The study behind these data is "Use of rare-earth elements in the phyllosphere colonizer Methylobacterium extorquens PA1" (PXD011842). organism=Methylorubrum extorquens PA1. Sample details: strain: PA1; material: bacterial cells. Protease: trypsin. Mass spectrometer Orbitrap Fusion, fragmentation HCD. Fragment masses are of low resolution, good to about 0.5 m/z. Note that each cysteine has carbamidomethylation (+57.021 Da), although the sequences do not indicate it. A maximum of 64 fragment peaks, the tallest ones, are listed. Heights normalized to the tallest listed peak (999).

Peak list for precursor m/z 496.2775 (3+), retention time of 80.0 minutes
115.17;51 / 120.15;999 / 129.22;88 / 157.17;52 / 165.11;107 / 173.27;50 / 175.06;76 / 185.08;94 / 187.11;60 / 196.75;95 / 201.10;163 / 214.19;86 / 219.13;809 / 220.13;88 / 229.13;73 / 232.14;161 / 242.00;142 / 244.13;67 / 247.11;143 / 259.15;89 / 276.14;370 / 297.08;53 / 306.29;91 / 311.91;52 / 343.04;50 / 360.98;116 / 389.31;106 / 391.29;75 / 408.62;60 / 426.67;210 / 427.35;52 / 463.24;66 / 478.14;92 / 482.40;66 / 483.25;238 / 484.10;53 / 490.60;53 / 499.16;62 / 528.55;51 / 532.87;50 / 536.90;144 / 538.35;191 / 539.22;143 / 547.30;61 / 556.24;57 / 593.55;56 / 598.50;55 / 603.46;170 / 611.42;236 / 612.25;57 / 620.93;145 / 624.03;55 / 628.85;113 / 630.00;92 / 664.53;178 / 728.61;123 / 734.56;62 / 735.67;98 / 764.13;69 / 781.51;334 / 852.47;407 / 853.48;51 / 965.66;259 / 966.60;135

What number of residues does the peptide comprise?
Number of residues: 13.

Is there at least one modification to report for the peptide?
Negative.

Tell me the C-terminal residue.
Arginine (R)

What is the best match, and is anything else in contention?
- FVFQLAGLLHEGR	0.99

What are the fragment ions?
ion	m/z
F immonium	120.15
y1-H2O	157.17
y1	175.06
y2-H2O	214.19
a2	219.13
b2-H2O	229.13
y2	232.14
b2	247.11
y5++	306.29
y3	360.98
y7++	391.29
y8++	426.67
y9++	483.25
y10-H2O++	538.35
y10++	547.30
y5	611.42
y5 13C	612.25
y11++	620.93
y7	781.51
y8	852.47
y8 13C	853.48
y9	965.66
y9 13C	966.60

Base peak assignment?
m/z 120.15 is assigned as F immonium, that is, the immonium ion of phenylalanine.